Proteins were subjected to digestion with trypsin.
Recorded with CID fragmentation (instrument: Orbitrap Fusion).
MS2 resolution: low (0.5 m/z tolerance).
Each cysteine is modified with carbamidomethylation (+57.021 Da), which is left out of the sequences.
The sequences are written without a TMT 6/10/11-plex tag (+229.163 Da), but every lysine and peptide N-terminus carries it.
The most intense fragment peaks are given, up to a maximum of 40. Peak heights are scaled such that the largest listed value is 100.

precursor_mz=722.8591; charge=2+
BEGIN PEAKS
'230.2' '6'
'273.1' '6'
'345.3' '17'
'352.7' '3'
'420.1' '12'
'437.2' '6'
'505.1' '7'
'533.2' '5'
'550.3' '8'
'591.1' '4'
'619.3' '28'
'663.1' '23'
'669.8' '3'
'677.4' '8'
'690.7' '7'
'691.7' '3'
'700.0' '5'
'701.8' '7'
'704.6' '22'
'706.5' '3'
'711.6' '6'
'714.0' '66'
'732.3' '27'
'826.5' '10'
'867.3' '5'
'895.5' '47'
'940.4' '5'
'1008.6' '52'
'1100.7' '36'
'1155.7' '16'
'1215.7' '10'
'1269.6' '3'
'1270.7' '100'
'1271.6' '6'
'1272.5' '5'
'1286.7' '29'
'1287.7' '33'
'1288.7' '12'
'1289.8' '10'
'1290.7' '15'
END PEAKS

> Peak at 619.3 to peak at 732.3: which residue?
The spacing of 113.0 matches leucine or isoleucine (L/I), whose residue mass is 113.1.

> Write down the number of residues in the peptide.
A total of 9 residues.

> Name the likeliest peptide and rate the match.
DCNIYLFDR
Match probability: 0.99

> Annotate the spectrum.
m/z 273.1: y2-NH3
m/z 345.3: b1
m/z 420.1: y3-NH3
m/z 437.2: y3
m/z 505.1: b2
m/z 533.2: y4-NH3
m/z 550.3: y4
m/z 619.3: b3
m/z 714.0: prec-H2O^2+
m/z 732.3: b4
m/z 826.5: y6
m/z 895.5: b5
m/z 940.4: y7
m/z 1008.6: b6
m/z 1100.7: y8
m/z 1155.7: b7
m/z 1270.7: b8
m/z 1271.6: b8 iso1

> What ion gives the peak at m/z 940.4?
mz=940.4; ion=y7; description=the last 7 residues (NIYLFDR), charge 1+